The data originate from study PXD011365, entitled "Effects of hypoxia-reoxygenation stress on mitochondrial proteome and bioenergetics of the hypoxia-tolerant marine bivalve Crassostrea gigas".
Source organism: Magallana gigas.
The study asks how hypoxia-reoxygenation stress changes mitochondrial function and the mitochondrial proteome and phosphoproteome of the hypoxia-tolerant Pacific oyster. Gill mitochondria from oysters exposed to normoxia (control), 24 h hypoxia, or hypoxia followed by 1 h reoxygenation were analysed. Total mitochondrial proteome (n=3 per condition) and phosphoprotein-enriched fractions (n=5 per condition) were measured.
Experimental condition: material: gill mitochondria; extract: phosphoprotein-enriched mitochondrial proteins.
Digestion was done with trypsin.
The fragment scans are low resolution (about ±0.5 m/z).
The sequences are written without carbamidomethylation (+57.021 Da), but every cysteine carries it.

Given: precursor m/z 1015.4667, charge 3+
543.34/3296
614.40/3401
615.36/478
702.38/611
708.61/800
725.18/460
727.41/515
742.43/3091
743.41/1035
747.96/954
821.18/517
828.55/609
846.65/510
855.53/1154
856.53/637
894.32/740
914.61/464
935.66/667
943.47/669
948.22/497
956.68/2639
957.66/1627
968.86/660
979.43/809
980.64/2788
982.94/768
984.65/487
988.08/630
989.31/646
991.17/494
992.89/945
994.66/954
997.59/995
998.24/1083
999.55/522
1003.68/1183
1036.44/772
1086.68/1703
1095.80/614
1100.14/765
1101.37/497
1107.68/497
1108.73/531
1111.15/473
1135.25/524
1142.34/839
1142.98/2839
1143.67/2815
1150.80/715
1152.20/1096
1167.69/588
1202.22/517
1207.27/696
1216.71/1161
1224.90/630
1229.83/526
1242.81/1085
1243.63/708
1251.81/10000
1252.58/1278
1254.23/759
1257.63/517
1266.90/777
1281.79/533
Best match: GTPGSITMTSFDNNAFCTWTIQAPVGDR (fairly confident)
Molecular formula: C131H198N36O44S2; Calculated monoisotopic mass: 3043.3804 Da; Mass error: -0.7 ppm; Backbone bonds with an ion: 7 of 27; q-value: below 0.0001; Observed mass: 3043.378 Da; Order taken from the database: G1-T9, S10-A15, C17-W19, Q22-A23, P24-R28
Annotated peaks: b23 2+ (1251.81); y6 or b7 (614.40); y5 (543.34); y7 (742.43); b21-H2O 2+ (1142.98); y9 (956.68); b20-H2O 2+ (1086.68); y9 M+1 (957.66); y8 (855.53); b21 2+ (1152.20); b23-H2O 2+ (1242.81); y7 M+1 (743.41); b15 2+ (747.96); y19 2+ (1100.14); y8 M+1 (856.53); y12 2+ (702.38); b9-H2O (828.55); b8-H2O (727.41)